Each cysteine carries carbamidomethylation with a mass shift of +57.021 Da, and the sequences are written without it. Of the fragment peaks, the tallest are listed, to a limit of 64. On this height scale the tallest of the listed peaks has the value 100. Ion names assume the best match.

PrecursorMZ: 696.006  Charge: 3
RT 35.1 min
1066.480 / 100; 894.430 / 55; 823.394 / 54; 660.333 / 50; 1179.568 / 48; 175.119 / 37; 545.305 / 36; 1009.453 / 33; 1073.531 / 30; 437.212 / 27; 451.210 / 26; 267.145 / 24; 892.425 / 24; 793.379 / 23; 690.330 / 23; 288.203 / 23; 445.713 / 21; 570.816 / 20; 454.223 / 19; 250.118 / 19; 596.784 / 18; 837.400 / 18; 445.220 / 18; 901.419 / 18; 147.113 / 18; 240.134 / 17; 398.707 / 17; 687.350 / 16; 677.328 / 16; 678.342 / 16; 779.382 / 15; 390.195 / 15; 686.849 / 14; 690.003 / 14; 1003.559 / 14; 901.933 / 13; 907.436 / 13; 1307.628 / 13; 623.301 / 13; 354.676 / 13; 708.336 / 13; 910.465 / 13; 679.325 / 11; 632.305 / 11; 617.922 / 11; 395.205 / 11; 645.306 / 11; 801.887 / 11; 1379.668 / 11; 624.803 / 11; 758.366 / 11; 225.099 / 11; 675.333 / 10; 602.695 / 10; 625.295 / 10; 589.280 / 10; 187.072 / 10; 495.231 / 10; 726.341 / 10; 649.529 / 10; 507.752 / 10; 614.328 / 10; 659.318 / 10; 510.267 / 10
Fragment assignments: y9 (1066.480), y7 (894.430), y6 (823.394), y5 (660.333), y10 (1179.568), y1 (175.119), y4 (545.305), y8 (1009.453), b2-18 (267.145), y16-18^2+ (892.425), y14-17^2+ (793.379), prec-17^3+ (690.330), y2 (288.203), b8-17^2+ (445.713), b8^2+ (454.223), b11^2+ (596.784), y15^2+ (837.400), b8-18^2+ (445.220), y16^2+ (901.419), b7 (779.382), b7^2+ (390.195), prec-18^3+ (690.003), b8 (907.436), y11 (1307.628), b12-18^2+ (623.301), b6^2+ (354.676), b6 (708.336), b12^2+ (632.305), b3-18 (395.205), y11-18^2+ (645.306), y14^2+ (801.887), y13^2+ (758.366), internal SH (225.099), internal DA (187.072)
Possible peptides: {"(+27.99)-QKQASHAQLGDAYDQEIR": "moderate, 80%", "QK(+27.99)QASHAQLGDAYDQEIR": "very low, 10%"}
The doubt is over which residue is modified.
Measured neutral mass: 2084.996 Da

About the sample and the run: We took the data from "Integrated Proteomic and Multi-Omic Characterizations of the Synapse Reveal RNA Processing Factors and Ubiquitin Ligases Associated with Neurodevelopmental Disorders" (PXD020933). Species in the dataset: Homo sapiens and Mus musculus. The peptides come from proteins digested with trypsin. Data were collected with HCD fragmentation on Q Exactive.